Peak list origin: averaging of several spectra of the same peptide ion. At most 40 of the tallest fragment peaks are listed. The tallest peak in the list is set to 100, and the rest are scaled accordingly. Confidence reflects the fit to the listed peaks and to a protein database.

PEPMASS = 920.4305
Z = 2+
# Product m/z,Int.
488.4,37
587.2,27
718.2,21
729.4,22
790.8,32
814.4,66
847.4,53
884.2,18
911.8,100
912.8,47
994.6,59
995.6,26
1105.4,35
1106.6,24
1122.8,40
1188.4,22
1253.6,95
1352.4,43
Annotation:
488.4  y4
587.2  b5
718.2  b6
729.4  y6-NH3
814.4  y13(2+)
847.4  y7
911.8  parent-H2O(2+)
994.6  y8
995.6  y8 13C
1122.8  y9
1253.6  y10
1352.4  b11 or y11
Candidate: IVDC(+57.02)VMQM(+15.99)TEEDILK (very high, 99%)
PTMs: carbamidomethylation on C4 and oxidation on M8
Formula: C76H130N18O28S3
Cleavages seen: 6 of 14
Order not fixed by the main ion series: I1-V2, D3-V5, T9-E11, D12-K15

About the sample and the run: The sample analysed here came from Danio rerio. Fragmentation used: CID. Low-resolution MS/MS; allow 0.5 m/z on fragment masses.